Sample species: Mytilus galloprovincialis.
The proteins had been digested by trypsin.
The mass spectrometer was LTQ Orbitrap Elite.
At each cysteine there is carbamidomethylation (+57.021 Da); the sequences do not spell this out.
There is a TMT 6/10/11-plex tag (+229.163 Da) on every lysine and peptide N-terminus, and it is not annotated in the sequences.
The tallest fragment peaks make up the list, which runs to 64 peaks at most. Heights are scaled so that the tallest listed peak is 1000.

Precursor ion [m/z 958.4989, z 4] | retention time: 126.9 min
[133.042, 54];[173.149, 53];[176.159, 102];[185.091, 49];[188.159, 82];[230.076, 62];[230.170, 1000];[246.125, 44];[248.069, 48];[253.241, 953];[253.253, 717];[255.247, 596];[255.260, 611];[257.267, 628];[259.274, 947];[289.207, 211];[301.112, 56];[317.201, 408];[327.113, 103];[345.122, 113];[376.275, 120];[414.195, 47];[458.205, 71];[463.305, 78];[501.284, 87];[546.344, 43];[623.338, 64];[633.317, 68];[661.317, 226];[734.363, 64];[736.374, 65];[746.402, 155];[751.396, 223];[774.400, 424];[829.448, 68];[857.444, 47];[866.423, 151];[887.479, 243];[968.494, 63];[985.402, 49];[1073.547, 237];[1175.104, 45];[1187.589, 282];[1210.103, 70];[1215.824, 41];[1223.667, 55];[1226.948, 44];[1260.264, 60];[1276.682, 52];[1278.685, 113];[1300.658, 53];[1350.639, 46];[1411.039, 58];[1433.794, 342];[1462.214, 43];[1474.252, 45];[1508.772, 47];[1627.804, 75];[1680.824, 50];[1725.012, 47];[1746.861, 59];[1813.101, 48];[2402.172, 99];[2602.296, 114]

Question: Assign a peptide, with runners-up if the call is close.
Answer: SPSCLLADNILPDDRCNVQPIKDQCSK [0.99]

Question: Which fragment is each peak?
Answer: y1 = 376.275; y2 = 463.305; y3 = 623.338; y4 = 751.396; y5 = 866.423; y6 = 1223.667; b1 = 317.201; b3 = 501.284; b4 = 661.317; b5 = 774.400; b6 = 887.479; b8 = 1073.547; b9 = 1187.589; b10 = 1300.658; y4-17 = 734.363; a1 = 289.207; a4 = 633.317; a5 = 746.402; internal ADN = 301.112; internal PSC-18 = 327.113; internal PSC = 345.122; internal LADN = 414.195; internal PSCL = 458.205; imm. C(cam) = 133.042; intact tag = 230.170

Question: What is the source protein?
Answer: Vitellogenin (MGAL_10B083961, A0A8B6F3S5), residues 2423 to 2449.

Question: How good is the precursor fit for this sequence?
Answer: Theoretical m/z = 958.5006, thus error = -1.8 ppm.

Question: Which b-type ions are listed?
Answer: b1, b3, b4, b5, b6, b8, b9 and b10.

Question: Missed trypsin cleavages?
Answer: No cut occurred after R15 and K22, so the count is 2.